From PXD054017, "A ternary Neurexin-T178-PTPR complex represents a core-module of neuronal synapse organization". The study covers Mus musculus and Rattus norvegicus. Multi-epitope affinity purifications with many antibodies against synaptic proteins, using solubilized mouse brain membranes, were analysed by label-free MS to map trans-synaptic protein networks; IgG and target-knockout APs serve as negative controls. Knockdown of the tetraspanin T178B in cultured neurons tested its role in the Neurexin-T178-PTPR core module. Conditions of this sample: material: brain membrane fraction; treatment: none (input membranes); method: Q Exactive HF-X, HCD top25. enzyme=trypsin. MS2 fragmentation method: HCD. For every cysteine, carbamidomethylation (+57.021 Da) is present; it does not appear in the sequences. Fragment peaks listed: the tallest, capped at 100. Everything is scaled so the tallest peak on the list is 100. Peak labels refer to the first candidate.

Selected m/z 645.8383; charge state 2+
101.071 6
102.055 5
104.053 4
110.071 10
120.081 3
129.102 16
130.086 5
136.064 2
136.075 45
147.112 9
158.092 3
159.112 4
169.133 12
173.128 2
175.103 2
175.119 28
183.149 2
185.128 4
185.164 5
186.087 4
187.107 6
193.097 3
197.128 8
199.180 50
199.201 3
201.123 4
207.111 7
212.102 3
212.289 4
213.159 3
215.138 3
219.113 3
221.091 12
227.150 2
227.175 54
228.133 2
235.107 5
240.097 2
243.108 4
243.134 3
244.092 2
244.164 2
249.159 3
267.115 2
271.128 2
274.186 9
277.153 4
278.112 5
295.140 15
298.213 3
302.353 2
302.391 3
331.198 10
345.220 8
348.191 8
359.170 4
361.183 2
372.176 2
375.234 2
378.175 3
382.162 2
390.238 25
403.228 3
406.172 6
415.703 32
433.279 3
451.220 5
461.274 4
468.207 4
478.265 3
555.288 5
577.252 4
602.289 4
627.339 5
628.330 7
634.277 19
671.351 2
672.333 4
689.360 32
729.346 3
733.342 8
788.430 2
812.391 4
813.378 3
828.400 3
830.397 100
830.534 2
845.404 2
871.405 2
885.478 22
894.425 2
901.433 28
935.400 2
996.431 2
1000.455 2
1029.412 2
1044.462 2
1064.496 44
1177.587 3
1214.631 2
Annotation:
175.119 → y1 +R
361.183 → y3 +AD
577.252 → y5 +SE
634.277 → y6 +G
733.342 → y7 +V
830.397 → y8 +P
415.703 → y8^2+
901.433 → y9 +A
451.220 → y9^2+
1064.496 → y10 +Y
1177.587 → y11 +L
227.175 → b2 +IL
390.238 → b3 +Y
461.274 → b4 +A
158.092 → y1-NH3
812.391 → y8-H2O
813.378 → y8-NH3
199.180 → a2
433.279 → a4
169.133 → int PV-CO
197.128 → int PV
207.111 → int YA-CO
235.107 → int YA
249.159 → int LY-CO
277.153 → int LY
348.191 → int LYA
102.055 → immonium E
136.075 → immonium Y
Top hit: ILYAPVGSEADR
Assignment confidence: high, 99%
Modified residues: none
Molecular formula: C57H91N15O19
Calculated monoisotopic mass: 1289.6616 Da
Mass error: +0.4 ppm
Share of listed intensity explained: 61%
Observed mass: 1289.662 Da
Stretches of unproven order: S8-E9, A10-D11
Another precursor seems to contribute: YGGQPVPNFPSK/2 at m/z 645.83, with y1 147.112, b2 221.091, b3 278.112, y3 331.198, b4 406.172, y4 478.265, b6 602.289, y6 689.360, y7 788.430, y8 885.478